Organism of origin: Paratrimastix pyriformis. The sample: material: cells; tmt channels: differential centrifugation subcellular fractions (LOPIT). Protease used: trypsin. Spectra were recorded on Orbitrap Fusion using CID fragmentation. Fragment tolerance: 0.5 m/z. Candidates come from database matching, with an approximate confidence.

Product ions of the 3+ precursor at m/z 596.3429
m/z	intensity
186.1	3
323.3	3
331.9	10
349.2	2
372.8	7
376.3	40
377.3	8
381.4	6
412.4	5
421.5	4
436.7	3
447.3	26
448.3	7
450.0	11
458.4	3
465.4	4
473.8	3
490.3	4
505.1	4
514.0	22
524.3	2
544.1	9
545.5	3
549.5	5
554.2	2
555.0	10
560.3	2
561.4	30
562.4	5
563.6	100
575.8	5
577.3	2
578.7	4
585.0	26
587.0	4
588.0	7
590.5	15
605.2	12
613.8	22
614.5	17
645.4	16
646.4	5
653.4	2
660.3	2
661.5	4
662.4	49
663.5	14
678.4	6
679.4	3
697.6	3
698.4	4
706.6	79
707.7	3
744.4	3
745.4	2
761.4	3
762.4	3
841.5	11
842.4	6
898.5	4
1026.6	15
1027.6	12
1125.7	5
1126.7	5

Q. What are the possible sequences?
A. [TMT6plex]-LFSTYGQVTNAK[TMT6plex] (firm, 99%)

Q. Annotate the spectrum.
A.
y4^2+: 331.9
y1: 376.3
y1 M+1: 377.3
y5^2+: 381.4
y2: 447.3
y2 M+1: 448.3
b6^2+: 450.0
y7^2+: 473.8
b2: 490.3
b7^2+: 514.0
y3: 561.4
y3 M+1: 562.4
b8^2+: 563.6
b3: 577.3
precursor-H2O^3+: 590.5
b9^2+: 613.8
y4-NH3: 645.4
y4-NH3 M+1: 646.4
y4: 662.4
y4 M+1: 663.5
b4: 678.4
b4 M+1: 679.4
b11^2+: 706.6
b5: 841.5
b5 M+1: 842.4
b6: 898.5
b7: 1026.6
b7 M+1: 1027.6
b8: 1125.7
b8 M+1: 1126.7

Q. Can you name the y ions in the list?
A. y1, y2, y3, y4, y5 and y7.